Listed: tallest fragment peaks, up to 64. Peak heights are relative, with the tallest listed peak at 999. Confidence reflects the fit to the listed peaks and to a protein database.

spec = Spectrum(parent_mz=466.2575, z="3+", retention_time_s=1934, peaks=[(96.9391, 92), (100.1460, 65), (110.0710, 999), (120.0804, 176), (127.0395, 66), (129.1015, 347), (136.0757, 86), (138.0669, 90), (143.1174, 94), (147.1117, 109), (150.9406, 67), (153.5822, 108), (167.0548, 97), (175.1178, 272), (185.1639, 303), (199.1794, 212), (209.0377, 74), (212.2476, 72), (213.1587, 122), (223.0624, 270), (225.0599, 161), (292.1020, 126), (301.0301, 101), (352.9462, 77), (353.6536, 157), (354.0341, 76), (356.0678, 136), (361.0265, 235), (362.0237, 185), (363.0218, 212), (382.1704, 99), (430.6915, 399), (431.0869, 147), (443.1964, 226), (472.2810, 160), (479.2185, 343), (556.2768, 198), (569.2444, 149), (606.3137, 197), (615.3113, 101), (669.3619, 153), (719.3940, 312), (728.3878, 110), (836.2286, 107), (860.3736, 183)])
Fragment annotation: 175.1178 is y1 +R, 615.3113 is y6, 136.0757 is b3++ +RGG, 443.1964 is b5 +GD, 556.2768 is b6 +I, 669.3619 is b7 +I
Interpretation: RGGGDIILNGPTAR
How sure: 0.90
Other candidates: n/a
Calculated monoisotopic mass: 1395.7583 Da | Error: -5.4 ppm | Intensity explained: 13% | From protein: Aspartate 1-decarboxylase (panD, A0A0K2GFT2) | Residues: 64-77 | Precursor neutral mass: 1395.751 Da | Order not fixed by the main ion series: R1-G3, G4-D5, N9-A13

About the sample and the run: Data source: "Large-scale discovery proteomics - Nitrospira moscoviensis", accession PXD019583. This one is from Nitrospira moscoviensis. Deep discovery proteomics of the nitrite-oxidizing bacterium Nitrospira moscoviensis grown on nitrite in a membrane bioreactor, to confirm expression of a genome-scale metabolic model. A soluble/whole-cell protein digest was split into 8 high pH reversed-phase fractions, and a membrane protein fraction was digested with five protease schemes; each was injected in duplicate. Sample details: run type: fraction series; strain: M-1; genome: NZ_CP011801.1; material: cells; medium: NOB mineral salts medium with nitrite; setting: membrane bioreactor, steady state; extract: soluble protein fraction, high pH reversed-phase fractionated; fraction: high pH fraction 5. enzyme=trypsin. The instrument was Q Exactive.